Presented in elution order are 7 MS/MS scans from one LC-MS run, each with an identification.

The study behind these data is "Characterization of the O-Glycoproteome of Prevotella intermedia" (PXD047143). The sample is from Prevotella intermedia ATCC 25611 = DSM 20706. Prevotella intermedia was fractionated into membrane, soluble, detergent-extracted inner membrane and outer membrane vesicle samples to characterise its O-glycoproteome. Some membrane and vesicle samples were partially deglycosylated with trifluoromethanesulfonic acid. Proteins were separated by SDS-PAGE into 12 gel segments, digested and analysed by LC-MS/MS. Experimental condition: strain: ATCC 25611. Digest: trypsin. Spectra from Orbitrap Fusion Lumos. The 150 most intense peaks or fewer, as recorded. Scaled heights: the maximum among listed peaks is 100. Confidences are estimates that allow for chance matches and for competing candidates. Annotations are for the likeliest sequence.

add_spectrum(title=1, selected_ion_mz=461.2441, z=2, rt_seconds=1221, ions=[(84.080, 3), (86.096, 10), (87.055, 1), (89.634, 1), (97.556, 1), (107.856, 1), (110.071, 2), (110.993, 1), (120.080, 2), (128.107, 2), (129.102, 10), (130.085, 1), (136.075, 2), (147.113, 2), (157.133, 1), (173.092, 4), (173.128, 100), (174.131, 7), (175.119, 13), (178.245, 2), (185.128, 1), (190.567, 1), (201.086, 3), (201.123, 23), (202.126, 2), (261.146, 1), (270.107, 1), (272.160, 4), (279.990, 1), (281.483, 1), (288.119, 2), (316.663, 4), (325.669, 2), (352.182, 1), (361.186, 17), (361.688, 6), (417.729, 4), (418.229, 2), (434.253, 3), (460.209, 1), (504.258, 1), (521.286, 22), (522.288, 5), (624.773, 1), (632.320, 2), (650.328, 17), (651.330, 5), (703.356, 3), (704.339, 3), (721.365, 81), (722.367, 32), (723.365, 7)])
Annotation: 175.119 is y1+, 434.253 is y3+, 521.286 is y4+, 261.146 is y4++, 650.328 is y5+, 325.669 is y5++, 721.365 is y6+, 361.186 is y6++, 417.729 is y7++, 201.123 is b2+, 272.160 is b3+, 504.258 is y4-NH3+, 632.320 is y5-H2O+, 316.663 is y5-H2O++, 703.356 is y6-H2O+, 704.339 is y6-NH3+, 352.182 is y6-H2O++, 173.128 is a2+, 157.133 is internal-IA-CO, 173.092 is internal-AE-CO, 185.128 is internal-IA, 201.086 is internal-AE, 270.107 is internal-AES-H2O, 288.119 is internal-AES, 84.080 is immonium K-NH3, 86.096 is immonium L/I, 174.131 is a2+ 13C, 202.126 is b2+ 13C, 361.688 is y6++ 13C, 418.229 is y7++ 13C, 522.288 is y4+ 13C, 651.330 is y5+ 13C, 722.367 is y6+ 13C, 723.365 is y6+ 13C2
Potential peptides:
* SIAESMKR (99%)
Protein match: Lon protease (lon, A0A2M8TTH5) | Protein's organism: Prevotella intermedia

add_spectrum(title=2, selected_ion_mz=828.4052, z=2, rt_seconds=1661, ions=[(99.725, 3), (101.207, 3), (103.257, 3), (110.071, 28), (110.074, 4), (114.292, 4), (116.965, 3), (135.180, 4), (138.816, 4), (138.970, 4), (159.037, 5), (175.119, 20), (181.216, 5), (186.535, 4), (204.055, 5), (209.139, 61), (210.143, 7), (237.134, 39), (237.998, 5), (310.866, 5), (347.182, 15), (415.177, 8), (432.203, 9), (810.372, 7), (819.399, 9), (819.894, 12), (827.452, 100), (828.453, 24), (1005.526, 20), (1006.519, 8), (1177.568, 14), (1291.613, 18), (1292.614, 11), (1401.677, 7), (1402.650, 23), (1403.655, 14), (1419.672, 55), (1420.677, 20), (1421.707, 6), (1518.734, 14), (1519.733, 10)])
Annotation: 175.119 is y1+, 1005.526 is y8+, 1177.568 is y10+, 1291.613 is y11+, 1419.672 is y12+, 1518.734 is y13+, 237.134 is b2+, 1401.677 is y12-H2O+, 1402.650 is y12-NH3+, 347.182 is b3-H2O+, 209.139 is a2+, 819.399 is parent-H2O++, 819.894 is parent-NH3++, 110.071 is immonium H, 210.143 is a2+ 13C, 1292.614 is y11+ 13C, 1403.655 is y12-NH3+ 13C, 1420.677 is y12+ 13C, 1519.733 is y13+ 13C
Potential peptides:
* HVQNGDYNGVLFHR (90%)

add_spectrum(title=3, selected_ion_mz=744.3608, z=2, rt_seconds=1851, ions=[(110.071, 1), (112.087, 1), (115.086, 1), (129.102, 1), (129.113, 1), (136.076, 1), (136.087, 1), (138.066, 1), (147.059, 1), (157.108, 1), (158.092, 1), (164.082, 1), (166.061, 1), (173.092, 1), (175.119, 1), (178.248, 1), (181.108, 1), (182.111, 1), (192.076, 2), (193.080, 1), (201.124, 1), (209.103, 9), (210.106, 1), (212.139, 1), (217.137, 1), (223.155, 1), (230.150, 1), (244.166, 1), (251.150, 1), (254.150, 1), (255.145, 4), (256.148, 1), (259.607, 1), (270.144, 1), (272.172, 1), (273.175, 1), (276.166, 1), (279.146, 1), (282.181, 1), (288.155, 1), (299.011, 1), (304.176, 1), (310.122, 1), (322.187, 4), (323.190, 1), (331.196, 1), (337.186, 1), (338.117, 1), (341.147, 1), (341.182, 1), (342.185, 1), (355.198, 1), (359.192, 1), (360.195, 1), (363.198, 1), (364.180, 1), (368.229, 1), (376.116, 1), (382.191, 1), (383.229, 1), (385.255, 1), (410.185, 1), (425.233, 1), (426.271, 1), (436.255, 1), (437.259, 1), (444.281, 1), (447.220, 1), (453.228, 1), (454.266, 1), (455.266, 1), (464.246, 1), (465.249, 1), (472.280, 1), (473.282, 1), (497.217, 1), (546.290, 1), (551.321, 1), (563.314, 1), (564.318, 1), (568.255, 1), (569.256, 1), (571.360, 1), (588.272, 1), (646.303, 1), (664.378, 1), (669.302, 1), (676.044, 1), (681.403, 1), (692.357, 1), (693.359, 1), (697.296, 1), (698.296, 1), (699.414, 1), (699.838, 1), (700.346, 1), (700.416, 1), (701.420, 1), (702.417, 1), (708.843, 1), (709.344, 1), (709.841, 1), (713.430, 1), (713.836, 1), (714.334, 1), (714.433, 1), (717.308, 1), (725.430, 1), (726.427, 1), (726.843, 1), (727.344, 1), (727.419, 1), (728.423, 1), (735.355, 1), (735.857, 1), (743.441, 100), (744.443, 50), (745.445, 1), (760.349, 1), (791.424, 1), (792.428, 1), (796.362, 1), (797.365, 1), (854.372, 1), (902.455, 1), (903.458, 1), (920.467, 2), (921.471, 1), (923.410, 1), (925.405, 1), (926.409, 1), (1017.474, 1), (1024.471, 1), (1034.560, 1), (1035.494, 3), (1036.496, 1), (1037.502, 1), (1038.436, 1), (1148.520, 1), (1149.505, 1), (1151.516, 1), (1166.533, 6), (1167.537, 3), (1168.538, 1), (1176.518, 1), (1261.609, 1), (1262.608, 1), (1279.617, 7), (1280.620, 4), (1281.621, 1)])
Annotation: 175.119 is y1+, 276.166 is y2+, 363.198 is y3+, 464.246 is y4+, 563.314 is y5+, 692.357 is y6+, 791.424 is y7+, 920.467 is y8+, 1035.494 is y9+, 1166.533 is y10+, 1279.617 is y11+, 708.843 is y12++, 209.103 is b2+, 322.187 is b3+, 453.228 is b4+, 568.255 is b5+, 697.296 is b6+, 796.362 is b7+, 925.405 is b8+, 1024.471 is b9+, 157.108 is y1-H2O+, 158.092 is y1-NH3+, 447.220 is y4-NH3+, 546.290 is y5-NH3+, 902.455 is y8-H2O+, 1017.474 is y9-H2O+, 1148.520 is y10-H2O+, 1149.505 is y10-NH3+, 1261.609 is y11-H2O+, 699.838 is y12-H2O++, 304.176 is b3-H2O+, 181.108 is a2+, 425.233 is a4+, 669.302 is a6+, 735.355 is parent-H2O++, 201.124 is internal-VT, 223.155 is internal-HL-CO, 251.150 is internal-HL, 270.144 is internal-VTS-H2O, 288.155 is internal-VTS, 376.116 is internal-MDE, 382.191 is internal-HLM, 497.217 is internal-HLMD, 110.071 is immonium H, 112.087 is immonium R-NH3, 129.113 is immonium R, 182.111 is a2+ 13C, 210.106 is b2+ 13C, 323.190 is b3+ 13C, 465.249 is y4+ 13C, 564.318 is y5+ 13C, 569.256 is b5+ 13C, 693.359 is y6+ 13C, 698.296 is b6+ 13C, 700.346 is y12-H2O++ 13C, 709.344 is y12++ 13C, 709.841 is y12++ 13C2, 735.857 is parent-H2O++ 13C, 792.428 is y7+ 13C, 797.365 is b7+ 13C, 903.458 is y8-H2O+ 13C, 921.471 is y8+ 13C, 926.409 is b8+ 13C, 1036.496 is y9+ 13C, 1037.502 is y9+ 13C2, 1167.537 is y10+ 13C, 1168.538 is y10+ 13C2, 1262.608 is y11-H2O+ 13C, 1280.620 is y11+ 13C, 1281.621 is y11+ 13C2
Potential peptides:
* AHLMDEVEVTSTR (99%)

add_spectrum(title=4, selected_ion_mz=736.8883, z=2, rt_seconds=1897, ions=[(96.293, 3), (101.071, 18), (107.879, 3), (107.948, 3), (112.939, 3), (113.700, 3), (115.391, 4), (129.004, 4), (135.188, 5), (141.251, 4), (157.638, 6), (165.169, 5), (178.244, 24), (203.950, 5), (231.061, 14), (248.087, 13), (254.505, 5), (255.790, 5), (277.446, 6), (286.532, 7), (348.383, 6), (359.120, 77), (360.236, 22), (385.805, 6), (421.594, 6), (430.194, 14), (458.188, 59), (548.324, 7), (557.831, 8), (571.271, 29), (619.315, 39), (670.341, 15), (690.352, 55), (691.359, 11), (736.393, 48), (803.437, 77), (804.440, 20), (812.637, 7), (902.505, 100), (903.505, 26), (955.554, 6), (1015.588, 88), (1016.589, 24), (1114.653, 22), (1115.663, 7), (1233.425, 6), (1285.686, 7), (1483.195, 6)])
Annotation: 360.236 is y3+, 619.315 is y6+, 690.352 is y7+, 803.437 is y8+, 902.505 is y9+, 1015.588 is y10+, 1114.653 is y11+, 557.831 is y11++, 231.061 is b2+, 359.120 is b3+, 458.188 is b4+, 571.271 is b5+, 670.341 is b6+, 430.194 is a4+, 101.071 is immonium Q, 691.359 is y7+ 13C, 804.440 is y8+ 13C, 903.505 is y9+ 13C, 1016.589 is y10+ 13C, 1115.663 is y11+ 13C
Potential peptides:
* DDQVIVLAGSDKGR (99%)
Protein match: Large ribosomal subunit protein uL24 (rplX, A0A0S3UJ97) | Protein's organism: Prevotella intermedia

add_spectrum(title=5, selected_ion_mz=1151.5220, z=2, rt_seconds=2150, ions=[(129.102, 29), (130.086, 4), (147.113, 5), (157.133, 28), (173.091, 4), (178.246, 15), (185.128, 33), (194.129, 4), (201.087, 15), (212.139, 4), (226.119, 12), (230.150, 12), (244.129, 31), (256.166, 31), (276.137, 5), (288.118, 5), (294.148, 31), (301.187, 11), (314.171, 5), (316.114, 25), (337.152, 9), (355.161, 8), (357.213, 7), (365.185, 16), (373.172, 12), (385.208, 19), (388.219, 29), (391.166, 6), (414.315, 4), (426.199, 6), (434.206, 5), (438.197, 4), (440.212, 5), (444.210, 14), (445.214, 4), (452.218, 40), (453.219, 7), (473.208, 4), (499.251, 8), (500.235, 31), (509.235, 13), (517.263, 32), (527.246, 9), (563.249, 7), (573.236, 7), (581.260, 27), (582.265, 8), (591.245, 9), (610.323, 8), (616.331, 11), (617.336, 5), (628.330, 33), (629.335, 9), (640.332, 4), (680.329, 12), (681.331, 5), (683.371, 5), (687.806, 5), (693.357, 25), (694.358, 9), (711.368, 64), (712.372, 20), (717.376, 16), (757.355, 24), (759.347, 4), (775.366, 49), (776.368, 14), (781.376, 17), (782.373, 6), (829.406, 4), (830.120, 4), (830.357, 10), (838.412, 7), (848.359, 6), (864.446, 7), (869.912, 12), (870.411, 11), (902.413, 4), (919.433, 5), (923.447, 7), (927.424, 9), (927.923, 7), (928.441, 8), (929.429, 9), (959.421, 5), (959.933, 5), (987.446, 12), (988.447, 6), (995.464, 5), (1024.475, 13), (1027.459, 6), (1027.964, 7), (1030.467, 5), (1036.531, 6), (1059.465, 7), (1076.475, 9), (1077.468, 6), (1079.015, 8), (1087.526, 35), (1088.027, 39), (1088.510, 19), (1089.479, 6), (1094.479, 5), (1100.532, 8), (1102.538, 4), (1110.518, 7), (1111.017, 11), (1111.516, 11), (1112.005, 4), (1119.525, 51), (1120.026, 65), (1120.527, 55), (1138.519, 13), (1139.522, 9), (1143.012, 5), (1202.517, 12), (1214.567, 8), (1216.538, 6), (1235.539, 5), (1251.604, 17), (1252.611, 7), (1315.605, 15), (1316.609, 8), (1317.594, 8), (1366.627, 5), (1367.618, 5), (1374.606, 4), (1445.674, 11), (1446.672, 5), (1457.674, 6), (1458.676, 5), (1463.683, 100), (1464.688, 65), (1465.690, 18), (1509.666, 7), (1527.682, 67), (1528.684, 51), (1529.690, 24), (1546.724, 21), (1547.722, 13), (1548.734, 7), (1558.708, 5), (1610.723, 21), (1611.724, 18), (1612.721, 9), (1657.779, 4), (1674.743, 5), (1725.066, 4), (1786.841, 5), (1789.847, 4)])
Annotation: 147.113 is y1+, 294.148 is y2+, 365.185 is y3+, 452.218 is y4+, 581.260 is y5+, 680.329 is y6+, 781.376 is y7+, 928.441 is y8+, 1202.517 is y10+, 1315.605 is y11+, 1527.682 is y13+, 959.421 is y16++, 1059.465 is y18++, 185.128 is b2+, 256.166 is b3+, 385.208 is b4+, 500.235 is b5+, 628.330 is b6+, 775.366 is b7+, 987.446 is b9+, 1100.532 is b10+, 1214.567 is b11+, 1374.606 is b12+, 687.806 is b12++, 129.102 is y1-H2O+, 130.086 is y1-NH3+, 230.150 is y2-CH4SO+, 276.137 is y2-H2O+, 301.187 is y3-CH4SO+, 388.219 is y4-CH4SO+, 434.206 is y4-H2O+, 517.263 is y5-CH4SO+, 563.249 is y5-H2O+, 616.331 is y6-CH4SO+, 717.376 is y7-CH4SO+, 864.446 is y8-CH4SO+, 1024.475 is y9-CH4SO+, 1138.519 is y10-CH4SO+, 1251.604 is y11-CH4SO+, 1366.627 is y12-CH4SO+, 1463.683 is y13-CH4SO+, 1509.666 is y13-H2O+, 1610.723 is y14-CH4SO+, 927.424 is y16-CH4SO++, 1027.459 is y18-CH4SO++, 610.323 is b6-H2O+, 711.368 is b7-CH4SO+, 757.355 is b7-H2O+, 923.447 is b9-CH4SO+, 1036.531 is b10-CH4SO+, 1457.674 is b13-CH4SO+, 1657.779 is b15-CH4SO+, 1786.841 is b16-CH4SO+, 157.133 is a2+, 357.213 is a4+, 1119.525 is parent-CH4SO++, 1143.012 is parent-NH3++, 288.118 is internal-ESA, 314.171 is internal-IAE, 316.114 is internal-AED, 355.161 is internal-EDK-H2O, 373.172 is internal-EDK, 391.166 is internal-DKM[+15.9949], 440.212 is internal-PDLN, 444.210 is internal-AEDK, 473.208 is internal-M[+15.9949]PDL, 445.214 is internal-AEDK 13C, 453.219 is y4+ 13C, 582.265 is y5+ 13C, 617.336 is y6-CH4SO+ 13C, 629.335 is b6+ 13C, 681.331 is y6+ 13C, 712.372 is b7-CH4SO+ 13C, 776.368 is b7+ 13C, 782.373 is y7+ 13C, 927.923 is y16-CH4SO++ 13C, 988.447 is b9+ 13C, 1027.964 is y18-CH4SO++ 13C, 1120.026 is parent-CH4SO++ 13C, 1120.527 is parent-CH4SO++ 13C2, 1139.522 is y10-CH4SO+ 13C, 1252.611 is y11-CH4SO+ 13C, 1316.609 is y11+ 13C, 1458.676 is b13-CH4SO+ 13C, 1464.688 is y13-CH4SO+ 13C, 1465.690 is y13-CH4SO+ 13C2, 1528.684 is y13+ 13C, 1529.690 is y13+ 13C2, 1611.724 is y14-CH4SO+ 13C, 1612.721 is y14-CH4SO+ 13C2
Potential peptides:
* AIAEDKM[+15.9949]PDLNC[+57.0215]FTVESAM[+15.9949]K (99%)
Protein match: Large ribosomal subunit protein uL11 (rplK, A0A0H5B2V0) | Protein's organism: Prevotella intermedia

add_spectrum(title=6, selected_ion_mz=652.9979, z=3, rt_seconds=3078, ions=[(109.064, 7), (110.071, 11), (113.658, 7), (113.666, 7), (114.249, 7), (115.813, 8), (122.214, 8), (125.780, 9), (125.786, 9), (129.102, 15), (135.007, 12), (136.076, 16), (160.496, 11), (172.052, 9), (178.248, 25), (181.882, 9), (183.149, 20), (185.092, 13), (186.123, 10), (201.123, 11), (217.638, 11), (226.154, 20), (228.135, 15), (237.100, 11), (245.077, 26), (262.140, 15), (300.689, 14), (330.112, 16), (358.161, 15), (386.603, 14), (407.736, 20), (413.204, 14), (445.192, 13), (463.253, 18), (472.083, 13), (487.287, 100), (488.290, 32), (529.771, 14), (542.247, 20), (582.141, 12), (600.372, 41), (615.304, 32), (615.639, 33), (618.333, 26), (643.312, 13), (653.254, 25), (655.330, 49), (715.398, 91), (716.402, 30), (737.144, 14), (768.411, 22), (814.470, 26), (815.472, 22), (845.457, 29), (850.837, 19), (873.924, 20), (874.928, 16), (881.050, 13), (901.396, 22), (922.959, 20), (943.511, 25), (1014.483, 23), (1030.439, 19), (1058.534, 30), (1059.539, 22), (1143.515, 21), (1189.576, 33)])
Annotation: 262.140 is y2+, 487.287 is y4+, 600.372 is y5+, 300.689 is y5++, 715.398 is y6+, 814.470 is y7+, 407.736 is y7++, 943.511 is y8+, 1058.534 is y9+, 529.771 is y9++, 1189.576 is y10+, 873.924 is y15++, 615.304 is y16+++, 655.330 is b6+, 768.411 is b7+, 1014.483 is b9+, 1143.515 is b10+, 129.102 is y1-H2O+, 463.253 is y8-H2O++, 183.149 is a2+, 185.092 is internal-PS, 201.123 is internal-SI, 226.154 is internal-PK, 245.077 is internal-DE, 358.161 is internal-IDE, 413.204 is internal-PSID, 445.192 is internal-SIDE, 542.247 is internal-PSIDE, 488.290 is y4+ 13C, 615.639 is y16+++ 13C, 716.402 is y6+ 13C, 815.472 is y7+ 13C, 1059.539 is y9+ 13C
Potential peptides:
* LPSIDEIMDEVDLPKDK (99%)

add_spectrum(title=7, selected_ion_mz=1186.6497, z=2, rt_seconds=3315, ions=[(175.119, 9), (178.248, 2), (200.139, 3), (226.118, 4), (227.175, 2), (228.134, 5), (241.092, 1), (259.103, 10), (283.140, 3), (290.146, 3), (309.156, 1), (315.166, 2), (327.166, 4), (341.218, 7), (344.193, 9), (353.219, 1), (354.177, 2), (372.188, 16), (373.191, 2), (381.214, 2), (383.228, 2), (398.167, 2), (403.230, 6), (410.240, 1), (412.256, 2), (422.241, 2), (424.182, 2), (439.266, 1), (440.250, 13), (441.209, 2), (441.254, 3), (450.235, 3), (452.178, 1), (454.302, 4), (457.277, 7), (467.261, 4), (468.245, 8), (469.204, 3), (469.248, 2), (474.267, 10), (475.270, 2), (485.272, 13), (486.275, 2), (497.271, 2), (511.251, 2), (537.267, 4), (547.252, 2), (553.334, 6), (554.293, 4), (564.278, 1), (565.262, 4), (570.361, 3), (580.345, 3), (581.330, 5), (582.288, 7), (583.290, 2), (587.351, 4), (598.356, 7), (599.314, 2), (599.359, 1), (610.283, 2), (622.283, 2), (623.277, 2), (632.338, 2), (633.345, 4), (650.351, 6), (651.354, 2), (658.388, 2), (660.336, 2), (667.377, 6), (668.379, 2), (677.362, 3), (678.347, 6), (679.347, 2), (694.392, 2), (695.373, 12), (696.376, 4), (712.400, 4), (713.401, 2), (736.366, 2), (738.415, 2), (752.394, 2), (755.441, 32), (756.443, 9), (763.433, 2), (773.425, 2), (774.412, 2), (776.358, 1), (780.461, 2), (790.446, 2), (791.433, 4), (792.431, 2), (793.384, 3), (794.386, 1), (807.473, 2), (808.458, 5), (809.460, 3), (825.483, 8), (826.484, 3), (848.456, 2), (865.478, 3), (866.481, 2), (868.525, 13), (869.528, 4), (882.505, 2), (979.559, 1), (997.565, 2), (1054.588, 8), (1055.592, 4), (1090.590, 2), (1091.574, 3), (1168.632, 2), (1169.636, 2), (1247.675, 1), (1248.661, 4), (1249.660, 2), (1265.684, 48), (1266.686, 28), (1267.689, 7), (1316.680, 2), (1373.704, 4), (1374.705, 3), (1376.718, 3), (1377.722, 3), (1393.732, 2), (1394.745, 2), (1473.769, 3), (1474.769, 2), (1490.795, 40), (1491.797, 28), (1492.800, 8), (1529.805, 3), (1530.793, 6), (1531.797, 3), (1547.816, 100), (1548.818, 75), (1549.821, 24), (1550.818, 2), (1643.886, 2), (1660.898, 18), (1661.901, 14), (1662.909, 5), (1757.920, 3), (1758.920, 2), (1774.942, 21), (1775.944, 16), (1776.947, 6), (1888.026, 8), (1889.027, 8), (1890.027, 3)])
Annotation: 175.119 is y1+, 290.146 is y2+, 403.230 is y3+, 474.267 is y4+, 587.351 is y5+, 658.388 is y6+, 755.441 is y7+, 868.525 is y8+, 997.565 is y9+, 1054.588 is y10+, 1168.632 is y11+, 1265.684 is y12+, 633.345 is y12++, 1393.732 is y13+, 1490.795 is y14+, 1547.816 is y15+, 774.412 is y15++, 1660.898 is y16+, 1774.942 is y17+, 1888.026 is y18+, 259.103 is b3+, 372.188 is b4+, 485.272 is b5+, 598.356 is b6+, 712.400 is b7+, 825.483 is b8+, 882.505 is b9+, 979.559 is b10+, 738.415 is y7-NH3+, 1247.675 is y12-H2O+, 1248.661 is y12-NH3+, 1376.718 is y13-NH3+, 1473.769 is y14-NH3+, 1529.805 is y15-H2O+, 1530.793 is y15-NH3+, 1643.886 is y16-NH3+, 1757.920 is y17-NH3+, 241.092 is b3-H2O+, 354.177 is b4-H2O+, 467.261 is b5-H2O+, 468.245 is b5-NH3+, 580.345 is b6-H2O+, 581.330 is b6-NH3+, 694.392 is b7-H2O+, 695.373 is b7-NH3+, 807.473 is b8-H2O+, 808.458 is b8-NH3+, 865.478 is b9-NH3+, 1090.590 is b11-NH3+, 344.193 is a4+, 457.277 is a5+, 570.361 is a6+, 200.139 is internal-NL-CO, 226.118 is internal-PQ, 227.175 is internal-LL, 228.134 is internal-NL, 283.140 is internal-GPQ, 315.166 is internal-SNL, 341.218 is internal-NLL, 353.219 is internal-PALA, 398.167 is internal-PNGE, 454.302 is internal-NLLL, 511.251 is internal-PNGEL, 623.277 is internal-PQPNGE, 373.191 is b4+ 13C, 469.248 is b5-NH3+ 13C, 475.270 is y4+ 13C, 486.275 is b5+ 13C, 599.359 is b6+ 13C, 696.376 is b7-NH3+ 13C, 713.401 is b7+ 13C, 756.443 is y7+ 13C, 809.460 is b8-NH3+ 13C, 826.484 is b8+ 13C, 866.481 is b9-NH3+ 13C, 869.528 is y8+ 13C, 1055.592 is y10+ 13C, 1169.636 is y11+ 13C, 1249.660 is y12-NH3+ 13C, 1266.686 is y12+ 13C, 1267.689 is y12+ 13C2, 1377.722 is y13-NH3+ 13C, 1394.745 is y13+ 13C, 1474.769 is y14-NH3+ 13C, 1491.797 is y14+ 13C, 1492.800 is y14+ 13C2, 1531.797 is y15-NH3+ 13C, 1548.818 is y15+ 13C, 1549.821 is y15+ 13C2, 1550.818 is y15+ 13C3, 1661.901 is y16+ 13C, 1662.909 is y16+ 13C2, 1758.920 is y17-NH3+ 13C, 1775.944 is y17+ 13C, 1776.947 is y17+ 13C2, 1889.027 is y18+ 13C, 1890.027 is y18+ 13C2
Potential peptides:
* GSNLLLNIGPQPNGELPALALDR (99%)